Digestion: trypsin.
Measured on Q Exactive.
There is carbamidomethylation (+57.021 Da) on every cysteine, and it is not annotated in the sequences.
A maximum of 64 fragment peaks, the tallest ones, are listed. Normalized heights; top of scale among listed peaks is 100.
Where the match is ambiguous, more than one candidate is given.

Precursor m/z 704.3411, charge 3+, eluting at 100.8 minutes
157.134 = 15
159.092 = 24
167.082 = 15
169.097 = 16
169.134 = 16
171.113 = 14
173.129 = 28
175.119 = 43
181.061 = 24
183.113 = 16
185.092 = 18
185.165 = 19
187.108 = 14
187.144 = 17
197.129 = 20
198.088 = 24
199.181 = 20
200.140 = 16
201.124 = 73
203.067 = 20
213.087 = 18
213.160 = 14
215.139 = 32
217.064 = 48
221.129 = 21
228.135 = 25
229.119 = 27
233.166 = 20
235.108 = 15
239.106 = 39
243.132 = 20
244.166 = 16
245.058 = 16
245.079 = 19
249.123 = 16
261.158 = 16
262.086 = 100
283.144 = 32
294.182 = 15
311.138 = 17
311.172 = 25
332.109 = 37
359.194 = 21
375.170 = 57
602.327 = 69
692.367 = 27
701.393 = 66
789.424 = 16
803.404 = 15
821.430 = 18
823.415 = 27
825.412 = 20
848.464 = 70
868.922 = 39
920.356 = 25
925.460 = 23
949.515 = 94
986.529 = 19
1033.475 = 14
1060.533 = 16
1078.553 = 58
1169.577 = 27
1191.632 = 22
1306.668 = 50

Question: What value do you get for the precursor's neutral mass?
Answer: Take the m/z, subtract 1.00728, multiply what remains by 3, and you get 2110.001 Da.

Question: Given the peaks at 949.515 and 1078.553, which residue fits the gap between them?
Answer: Measured gap 129.038 versus residue mass 129.043: a match to glutamate (E).

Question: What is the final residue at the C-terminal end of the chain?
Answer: It is lysine (K).

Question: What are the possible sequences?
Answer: M(+15.99)NLSDEVDLETFVSRPDK [secure]

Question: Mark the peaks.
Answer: int(VS-H2O) (169.097), int(LS-CO) (173.129), int(LS-H2O) (183.113), int(PD-CO) (185.092), int(VS) (187.108), b(2)-CH4SO (198.088), int(NL-CO) (200.140), int(LS) (201.124), int(SD) (203.067), int(PD) (213.087), int(LE-CO) (215.139), int(TF-CO) (221.129), int(NL) (228.135), int(EV) (229.119), int(LE) (243.132), b(2)-NH3 (245.058), int(DE) (245.079), int(TF) (249.123), b(2) (262.086), b(3)-CH4SO (311.172), int(SDE) (332.109), y(3) (359.194), b(3) (375.170), y(5) (602.327), y(6) (701.393), y(14)++ (825.412), y(7) (848.464), y(15)++ (868.922), y(16)++ (925.460), y(8) (949.515), y(9)-H2O (1060.533), y(9) (1078.553), y(10) (1191.632), y(11) (1306.668)

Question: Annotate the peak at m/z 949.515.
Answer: The peak at m/z 949.515 is y(8): the last 8 residues (TFVSRPDK), charge 1+.

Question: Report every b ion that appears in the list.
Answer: b2 and b3.